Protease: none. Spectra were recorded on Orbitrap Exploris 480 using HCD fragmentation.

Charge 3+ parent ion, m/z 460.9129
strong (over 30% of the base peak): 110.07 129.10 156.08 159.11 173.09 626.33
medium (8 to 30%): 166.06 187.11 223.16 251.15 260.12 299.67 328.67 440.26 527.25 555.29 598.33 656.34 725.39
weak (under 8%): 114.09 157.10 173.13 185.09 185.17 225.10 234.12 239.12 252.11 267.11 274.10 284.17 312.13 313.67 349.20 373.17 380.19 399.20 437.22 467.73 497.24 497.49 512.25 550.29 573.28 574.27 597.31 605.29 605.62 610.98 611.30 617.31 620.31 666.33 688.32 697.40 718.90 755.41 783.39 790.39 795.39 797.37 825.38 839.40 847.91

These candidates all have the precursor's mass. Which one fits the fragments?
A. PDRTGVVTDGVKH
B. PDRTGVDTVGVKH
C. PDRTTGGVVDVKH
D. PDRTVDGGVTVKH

It's A: PDRTGVVTDGVKH.

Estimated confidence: 0.99
Annotated peaks:
* 110.07 = imm(H)
* 156.08 = y1
* 185.09 = a2
* 274.10 = TDG internal
* 284.17 = y2
* 313.67 = b6 2+
* 328.67 = y6 2+
* 373.17 = VTDG internal
* 440.26 = y4
* 527.25 = b5
* 555.29 = y5
* 598.33 = a6
* 626.33 = b6
* 656.34 = y6
* 697.40 = a7
* 725.39 = b7
* 755.41 = y7